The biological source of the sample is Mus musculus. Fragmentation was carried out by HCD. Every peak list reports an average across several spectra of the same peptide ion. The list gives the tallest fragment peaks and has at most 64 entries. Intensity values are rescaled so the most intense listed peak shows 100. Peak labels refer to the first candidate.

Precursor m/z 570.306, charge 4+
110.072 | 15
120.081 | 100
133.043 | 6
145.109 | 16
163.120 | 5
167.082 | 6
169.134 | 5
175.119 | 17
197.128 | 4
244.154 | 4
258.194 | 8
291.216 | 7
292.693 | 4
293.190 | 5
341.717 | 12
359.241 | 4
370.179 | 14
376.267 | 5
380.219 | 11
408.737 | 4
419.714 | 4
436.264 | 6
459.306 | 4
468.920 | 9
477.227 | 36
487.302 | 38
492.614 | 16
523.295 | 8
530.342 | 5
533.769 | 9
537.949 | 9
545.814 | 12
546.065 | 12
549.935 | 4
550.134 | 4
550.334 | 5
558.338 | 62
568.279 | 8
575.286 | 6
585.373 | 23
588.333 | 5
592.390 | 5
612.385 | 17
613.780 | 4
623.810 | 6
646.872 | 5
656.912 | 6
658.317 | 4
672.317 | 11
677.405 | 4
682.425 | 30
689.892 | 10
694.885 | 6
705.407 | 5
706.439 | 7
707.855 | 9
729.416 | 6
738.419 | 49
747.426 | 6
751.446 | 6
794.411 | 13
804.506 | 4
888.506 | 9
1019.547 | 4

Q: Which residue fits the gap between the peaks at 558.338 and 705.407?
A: The two peaks differ by 147.069; this matches phenylalanine (F), residue mass 147.068.

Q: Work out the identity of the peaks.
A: 110.072 = imm. H; 120.081 = imm. F; 145.109 = tag ion; 175.119 = y1; 258.194 = b1; 293.190 = y5 2+; 341.717 = y6 2+; 359.241 = b2; 459.306 = a3; 487.302 = b3; 530.342 = a4; 545.814 = prec-H3PO4 4+; 546.065 = prec-H3PO4 4+ M+1; 558.338 = b4; 585.373 = y5; 588.333 = internal PSK(+144.10)M; 646.872 = b9 2+; 677.405 = a5; 682.425 = y6; 689.892 = y11-H3PO4 2+; 705.407 = b5; 738.419 = y12-H3PO4 2+; 751.446 = y7-H3PO4; 888.506 = y8-H3PO4; 1019.547 = y9-H3PO4

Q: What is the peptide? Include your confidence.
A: (+144.10)-ITQAFPSK(+144.10)MHS(+79.97)PPTIVR (near certain, 99%)

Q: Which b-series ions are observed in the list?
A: b1, b2, b3, b4, b5 and b9.

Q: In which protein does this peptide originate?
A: Microtubule-associated serine/threonine-protein kinase 4 (Mast4, Q811L6), residues 1407 to 1423.

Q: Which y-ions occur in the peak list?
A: y1, y5 and y6.

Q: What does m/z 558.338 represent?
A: m/z 558.338 = b4; the first 4 residues (ITQA), charge 1+.